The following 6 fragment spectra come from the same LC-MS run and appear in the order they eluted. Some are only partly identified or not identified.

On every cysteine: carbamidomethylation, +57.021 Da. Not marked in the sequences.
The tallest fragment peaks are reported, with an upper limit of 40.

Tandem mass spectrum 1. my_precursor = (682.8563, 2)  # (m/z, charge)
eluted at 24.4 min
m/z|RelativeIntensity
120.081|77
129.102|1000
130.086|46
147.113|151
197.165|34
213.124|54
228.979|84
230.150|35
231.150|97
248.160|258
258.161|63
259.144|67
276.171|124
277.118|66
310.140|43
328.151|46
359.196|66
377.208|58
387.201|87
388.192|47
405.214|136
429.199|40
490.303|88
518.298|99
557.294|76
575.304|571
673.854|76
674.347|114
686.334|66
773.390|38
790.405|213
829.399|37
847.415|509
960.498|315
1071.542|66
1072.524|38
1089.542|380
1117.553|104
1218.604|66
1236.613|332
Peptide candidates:
  KFEIGSQPTETK (99%)
Peaks accounted for: 120.081 = F immonium; 129.102 = y1-H2O; 130.086 = y1-NH3; 147.113 = y1; 230.150 = y2-H2O; 248.160 = y2; 258.161 = b2-H2O; 259.144 = b2-NH3; 276.171 = b2; 277.118 = int FE; 310.140 = int PTE-H2O; 328.151 = int PTE; 359.196 = y3-H2O; 377.208 = y3; 387.201 = b3-H2O; 405.214 = b3; 429.199 = int PTET; 490.303 = a4; 518.298 = b4; 557.294 = y5-H2O; 575.304 = y5; 673.854 = parent-H2O(2+); 674.347 = parent-NH3(2+); 686.334 = y6-NH3; 773.390 = b7-NH3; 790.405 = b7; 829.399 = y8-H2O; 847.415 = y8; 960.498 = y9; 1071.542 = y10-H2O; 1072.524 = y10-NH3; 1089.542 = y10; 1117.553 = b10; 1218.604 = b11; 1236.613 = y11

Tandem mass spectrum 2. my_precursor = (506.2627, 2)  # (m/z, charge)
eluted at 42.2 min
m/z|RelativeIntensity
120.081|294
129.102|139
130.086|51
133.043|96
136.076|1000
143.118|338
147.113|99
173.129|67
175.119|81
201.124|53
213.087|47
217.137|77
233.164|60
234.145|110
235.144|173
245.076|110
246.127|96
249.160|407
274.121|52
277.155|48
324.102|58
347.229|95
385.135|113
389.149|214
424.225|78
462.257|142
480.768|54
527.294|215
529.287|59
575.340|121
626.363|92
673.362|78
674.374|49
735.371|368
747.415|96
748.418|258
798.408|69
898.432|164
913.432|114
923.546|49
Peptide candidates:
  LYCIDLSK (99%)
Peaks accounted for: 129.102 = y1-H2O; 130.086 = y1-NH3; 133.043 = C(cam) immonium; 136.076 = Y immonium; 147.113 = y1; 173.129 = int LS-CO; 201.124 = int LS; 234.145 = y2; 246.127 = int CI-CO; 249.160 = a2; 274.121 = int CI; 277.155 = b2; 324.102 = int YC; 347.229 = y3; 389.149 = int CID; 462.257 = y4; 575.340 = y5; 735.371 = y6; 898.432 = y7

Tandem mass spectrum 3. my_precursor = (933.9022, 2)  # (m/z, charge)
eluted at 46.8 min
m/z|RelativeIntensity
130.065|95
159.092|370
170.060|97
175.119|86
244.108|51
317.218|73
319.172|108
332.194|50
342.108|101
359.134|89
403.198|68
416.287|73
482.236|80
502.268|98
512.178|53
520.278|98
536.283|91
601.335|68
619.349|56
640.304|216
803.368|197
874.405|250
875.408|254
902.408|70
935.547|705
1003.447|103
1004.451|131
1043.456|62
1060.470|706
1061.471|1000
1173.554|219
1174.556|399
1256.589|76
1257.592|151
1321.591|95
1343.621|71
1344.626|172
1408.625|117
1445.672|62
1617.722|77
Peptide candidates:
  WGDTSM(ox)IGEAYGTYGSR (99%)
Peaks accounted for: 159.092 = W immonium; 175.119 = y1; 244.108 = b2; 319.172 = y3; 359.134 = b3; 482.236 = y4; 640.304 = y6; 803.368 = y7; 874.405 = y8; 875.408 = y8 iso1; 1003.447 = y9; 1060.470 = y10; 1173.554 = y11; 1256.589 = y12-CH4SO; 1343.621 = y13-CH4SO

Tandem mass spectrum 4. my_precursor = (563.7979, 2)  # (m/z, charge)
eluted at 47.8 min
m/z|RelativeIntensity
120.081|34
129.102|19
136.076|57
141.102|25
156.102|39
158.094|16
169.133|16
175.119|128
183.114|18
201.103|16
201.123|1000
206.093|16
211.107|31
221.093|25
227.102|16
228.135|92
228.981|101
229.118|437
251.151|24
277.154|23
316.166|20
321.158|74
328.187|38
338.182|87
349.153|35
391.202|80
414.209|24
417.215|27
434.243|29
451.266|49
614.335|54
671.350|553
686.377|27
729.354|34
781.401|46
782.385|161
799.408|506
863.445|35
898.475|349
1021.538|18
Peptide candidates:
  DIVQGYIYR (99%)
Peaks accounted for: 136.076 = Y immonium; 158.094 = y1-NH3; 175.119 = y1; 201.123 = a2; 211.107 = b2-H2O; 221.093 = int GY; 228.135 = int VQ; 229.118 = b2; 277.154 = int YI; 321.158 = y2-NH3; 328.187 = b3; 338.182 = y2; 349.153 = int QGY; 434.243 = y3-NH3; 451.266 = y3; 614.335 = y4; 671.350 = y5; 782.385 = y6-NH3; 799.408 = y6; 898.475 = y7

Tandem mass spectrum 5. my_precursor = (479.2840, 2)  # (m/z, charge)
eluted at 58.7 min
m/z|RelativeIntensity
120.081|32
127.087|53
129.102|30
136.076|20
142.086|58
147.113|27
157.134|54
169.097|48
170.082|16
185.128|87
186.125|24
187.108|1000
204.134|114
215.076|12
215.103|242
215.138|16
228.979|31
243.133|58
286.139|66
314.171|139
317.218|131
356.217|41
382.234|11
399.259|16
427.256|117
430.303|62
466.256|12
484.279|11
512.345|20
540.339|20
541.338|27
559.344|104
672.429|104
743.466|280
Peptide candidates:
  DVALELLGK (99%)
Peaks accounted for: 129.102 = y1-H2O; 147.113 = y1; 157.134 = int AL-CO; 185.128 = int AL; 186.125 = y2-H2O; 187.108 = a2; 204.134 = y2; 215.103 = b2; 215.138 = int LE-CO; 243.133 = int LE; 286.139 = b3; 314.171 = int ALE; 317.218 = y3; 356.217 = int LEL; 427.256 = int ALEL; 430.303 = y4; 541.338 = y5-H2O; 559.344 = y5; 672.429 = y6; 743.466 = y7

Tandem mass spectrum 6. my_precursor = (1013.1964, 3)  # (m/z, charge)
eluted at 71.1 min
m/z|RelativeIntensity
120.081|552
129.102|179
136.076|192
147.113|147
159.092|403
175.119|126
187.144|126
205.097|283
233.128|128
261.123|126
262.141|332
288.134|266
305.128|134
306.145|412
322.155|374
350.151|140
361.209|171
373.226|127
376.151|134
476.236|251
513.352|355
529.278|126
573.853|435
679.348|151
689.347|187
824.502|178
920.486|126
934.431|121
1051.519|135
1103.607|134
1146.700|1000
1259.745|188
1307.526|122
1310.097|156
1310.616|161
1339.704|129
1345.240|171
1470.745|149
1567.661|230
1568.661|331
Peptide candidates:
  WYNGPTLEEALDM(ox)LEIPPKPVDKPLR (60%)
Peaks accounted for: 136.076 = Y immonium; 159.092 = W immonium; 175.119 = y1; 322.155 = a2; 350.151 = b2; 513.352 = y4; 573.853 = y10(2+); 824.502 = y7; 1146.700 = y10

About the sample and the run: Sample details: organism: Metallosphaera javensis; material: whole cells; treatment: none (host monoculture). The protease used was trypsin. Run on Orbitrap Exploris 480, fragmented with HCD.